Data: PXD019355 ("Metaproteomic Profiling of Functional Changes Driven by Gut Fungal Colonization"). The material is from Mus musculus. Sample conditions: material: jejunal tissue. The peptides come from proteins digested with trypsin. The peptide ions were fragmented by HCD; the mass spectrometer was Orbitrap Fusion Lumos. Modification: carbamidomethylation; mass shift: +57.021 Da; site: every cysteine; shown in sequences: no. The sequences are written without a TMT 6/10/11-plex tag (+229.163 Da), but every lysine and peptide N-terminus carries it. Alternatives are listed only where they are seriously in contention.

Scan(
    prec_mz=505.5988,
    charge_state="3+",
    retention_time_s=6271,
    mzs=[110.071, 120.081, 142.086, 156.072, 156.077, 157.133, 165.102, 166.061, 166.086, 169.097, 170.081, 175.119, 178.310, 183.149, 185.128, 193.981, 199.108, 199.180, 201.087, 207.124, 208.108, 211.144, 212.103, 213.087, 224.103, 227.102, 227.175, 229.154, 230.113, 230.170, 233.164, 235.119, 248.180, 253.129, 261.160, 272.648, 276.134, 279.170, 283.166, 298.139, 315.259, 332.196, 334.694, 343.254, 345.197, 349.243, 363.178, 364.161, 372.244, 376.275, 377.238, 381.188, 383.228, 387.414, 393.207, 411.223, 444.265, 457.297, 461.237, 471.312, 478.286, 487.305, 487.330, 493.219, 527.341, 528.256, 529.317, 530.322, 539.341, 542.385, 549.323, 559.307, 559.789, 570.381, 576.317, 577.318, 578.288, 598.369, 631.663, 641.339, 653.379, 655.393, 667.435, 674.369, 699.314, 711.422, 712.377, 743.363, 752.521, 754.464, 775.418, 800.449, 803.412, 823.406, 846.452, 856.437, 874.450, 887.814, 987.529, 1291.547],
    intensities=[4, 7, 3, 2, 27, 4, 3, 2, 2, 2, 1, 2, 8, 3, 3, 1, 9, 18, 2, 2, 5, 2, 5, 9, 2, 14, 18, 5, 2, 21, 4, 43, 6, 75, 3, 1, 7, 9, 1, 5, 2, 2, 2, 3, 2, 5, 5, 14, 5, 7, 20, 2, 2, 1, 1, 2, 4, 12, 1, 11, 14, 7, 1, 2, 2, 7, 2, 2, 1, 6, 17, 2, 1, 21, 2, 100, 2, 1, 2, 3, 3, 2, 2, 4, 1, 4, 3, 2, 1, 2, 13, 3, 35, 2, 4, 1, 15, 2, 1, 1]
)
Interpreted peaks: {"immonium H": 110.071, "immonium F": 120.081, "y1": 156.077, "int(AL-CO)": 157.133, "int(AP)": 169.097, "int(AL)": 185.128, "int(PE-CO)": 199.108, "int(EA)": 201.087, "int(PE)": 227.102, "cleaved tag": 230.170, "int(LF-CO)": 233.164, "y2-H2O": 235.119, "y2": 253.129, "int(LF)": 261.160, "int(FQ)": 276.134, "int(EAP)": 298.139, "int(ALF)": 332.196, "a1": 349.243, "y3-H2O": 363.178, "y3-NH3": 364.161, "b1": 377.238, "y3": 381.188, "int(PEAL)": 411.223, "int(EALF)": 461.237, "a2": 478.286, "y4": 528.256, "a3": 549.323, "b3-H2O": 559.307, "b3": 577.318, "y5": 641.339, "b4": 674.369, "y6": 712.377, "a5": 775.418, "b5": 803.412, "y7-H2O": 823.406, "a6": 846.452, "b6-H2O": 856.437, "b6": 874.450, "b7": 987.529}
Peptide candidates:
  FEAPEALFQPH | very strong, 99%
Mods: only the fixed ones
Matched intensity: 67%
Bonds covered: 9 of 10
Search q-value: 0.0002
Species: Mus musculus
Measured neutral mass: 1513.775 Da
Specificity: one end was not made by the enzyme
Order taken from the database: E2-A3